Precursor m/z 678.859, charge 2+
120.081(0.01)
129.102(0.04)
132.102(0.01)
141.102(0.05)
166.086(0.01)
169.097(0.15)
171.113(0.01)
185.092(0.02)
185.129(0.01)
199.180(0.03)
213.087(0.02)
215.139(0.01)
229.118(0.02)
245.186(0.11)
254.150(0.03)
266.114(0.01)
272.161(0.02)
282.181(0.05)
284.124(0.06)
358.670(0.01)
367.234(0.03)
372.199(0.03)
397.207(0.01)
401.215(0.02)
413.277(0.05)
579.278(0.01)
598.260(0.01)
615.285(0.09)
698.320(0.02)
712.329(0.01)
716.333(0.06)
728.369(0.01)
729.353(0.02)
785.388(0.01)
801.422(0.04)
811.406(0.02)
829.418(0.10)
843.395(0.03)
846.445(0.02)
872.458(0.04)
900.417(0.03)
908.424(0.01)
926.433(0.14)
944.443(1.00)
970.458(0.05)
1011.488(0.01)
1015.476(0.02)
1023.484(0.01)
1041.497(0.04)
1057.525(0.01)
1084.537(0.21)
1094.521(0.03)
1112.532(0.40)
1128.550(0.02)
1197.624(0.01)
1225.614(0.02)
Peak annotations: 944.443: b8 | 1112.532: b10 | 1084.537: a10 | 169.097: internal-PA | 926.433: b8-H2O | 245.186: y2 | 829.418: b7 | 615.285: b5 | 284.124: internal-DPA | 716.333: b6 | 413.277: y4 | 141.102: internal-PA-CO | 282.181: internal-PAL | 801.422: a7 | 1041.497: b9 | 1094.521: b10-H2O | 372.199: b3 | 213.087: internal-DP | 811.406: b7-H2O | 698.320: b6-H2O | 185.092: internal-DP-CO | 1225.614: b11 | 229.118: internal-LD | 1197.624: a11 | 397.207: internal-LDPA | 215.139: internal-TL | 185.129: internal-AL | 132.102: y1 | 358.670: b6^2 | 598.260: b5-NH3 | 1023.484: b9-H2O
Best hit: TNRQDTLDPALL
Estimated confidence: confident
Lower-ranked matches: none in contention
Formula: C57H97N17O21
Theoretical neutral mass: 1355.7045 Da
Bonds covered: 8 of 11
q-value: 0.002
Protein: Probable 26S proteasome regulatory subunit 6B (rpt-3, P46502)
Protein's organism: Caenorhabditis elegans
Measured neutral mass: 1355.703 Da
Termini: one end was not made by the enzyme
Order taken from the database: T1-R3, Q4-D5

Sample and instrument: The sample was taken from Caenorhabditis elegans. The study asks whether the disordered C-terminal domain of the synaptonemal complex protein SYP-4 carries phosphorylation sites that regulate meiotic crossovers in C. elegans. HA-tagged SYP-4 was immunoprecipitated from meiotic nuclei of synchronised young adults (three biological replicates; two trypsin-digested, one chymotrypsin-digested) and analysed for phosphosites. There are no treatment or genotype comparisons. Recorded for this sample: strain: syp-4::ha(ie29); gfp::cosa-1(meIs8); genotype: HA-tagged SYP-4, GFP-tagged COSA-1; material: meiotic nuclei from germline; time: young adult (48 hours after L1); medium: peptone-enriched nematode growth medium with E. coli OP50; treatment: bait: anti-HA antibody (SYP-4::HA); extract: anti-HA immunoprecipitation, in-gel digestion. The sample was digested using chymotrypsin.